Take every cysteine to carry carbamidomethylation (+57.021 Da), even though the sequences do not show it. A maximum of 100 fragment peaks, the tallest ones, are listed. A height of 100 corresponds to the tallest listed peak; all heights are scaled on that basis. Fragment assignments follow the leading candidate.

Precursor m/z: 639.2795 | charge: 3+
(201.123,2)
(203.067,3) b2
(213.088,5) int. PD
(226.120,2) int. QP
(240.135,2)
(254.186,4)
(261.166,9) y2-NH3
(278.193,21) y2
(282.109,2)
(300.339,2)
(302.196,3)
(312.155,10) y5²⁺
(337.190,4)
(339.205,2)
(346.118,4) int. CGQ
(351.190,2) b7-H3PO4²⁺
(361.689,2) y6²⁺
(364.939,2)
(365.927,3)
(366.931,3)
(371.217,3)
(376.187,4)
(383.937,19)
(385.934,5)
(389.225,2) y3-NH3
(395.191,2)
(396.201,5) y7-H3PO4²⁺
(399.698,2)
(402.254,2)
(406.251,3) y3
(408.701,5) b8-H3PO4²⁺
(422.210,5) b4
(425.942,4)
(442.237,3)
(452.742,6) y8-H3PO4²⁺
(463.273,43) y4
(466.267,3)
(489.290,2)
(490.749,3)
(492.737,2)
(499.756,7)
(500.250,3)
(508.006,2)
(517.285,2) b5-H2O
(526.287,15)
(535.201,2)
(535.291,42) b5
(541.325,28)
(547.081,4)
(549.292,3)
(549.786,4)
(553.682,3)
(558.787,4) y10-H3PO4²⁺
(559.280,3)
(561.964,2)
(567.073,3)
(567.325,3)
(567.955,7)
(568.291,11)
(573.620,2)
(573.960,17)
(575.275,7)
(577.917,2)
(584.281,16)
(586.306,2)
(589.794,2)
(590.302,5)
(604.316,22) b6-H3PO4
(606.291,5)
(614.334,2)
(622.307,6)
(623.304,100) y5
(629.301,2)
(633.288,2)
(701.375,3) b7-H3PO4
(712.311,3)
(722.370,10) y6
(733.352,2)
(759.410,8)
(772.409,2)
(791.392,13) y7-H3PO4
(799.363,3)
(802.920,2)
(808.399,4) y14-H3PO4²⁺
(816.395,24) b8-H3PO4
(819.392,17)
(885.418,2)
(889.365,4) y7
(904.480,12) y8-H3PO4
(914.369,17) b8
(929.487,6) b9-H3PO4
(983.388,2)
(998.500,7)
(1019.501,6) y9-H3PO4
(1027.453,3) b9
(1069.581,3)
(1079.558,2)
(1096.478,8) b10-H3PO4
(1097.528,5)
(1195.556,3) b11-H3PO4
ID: DSGR(+6.02)LS(+79.97)PDLS(+79.97)VCGQPR(+6.02), 99%
Calculated monoisotopic mass: 1914.8099 Da; Error: +3.5 ppm; Intensity explained: 57%; From protein: Serine/threonine-protein kinase haspin (HASPIN, Q8TF76); Precursor neutral mass: 1914.817 Da; Order taken from the database: D1-S2, G3-R4, S6-D8, P15-R16

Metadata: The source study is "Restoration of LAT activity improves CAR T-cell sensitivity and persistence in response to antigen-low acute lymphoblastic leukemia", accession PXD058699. Origin (species): Homo sapiens. The sample: strain: Jurkat (CD22BBz CAR clone) co-incubated with NALM6; material: cells; time: 15 min co-incubation; extract: phosphopeptides (TiO2 and Fe-NTA enrichment); fraction: high pH fraction 11. For digestion, trypsin was used. Fragmentation was carried out by HCD, with Q Exactive HF-X as the instrument.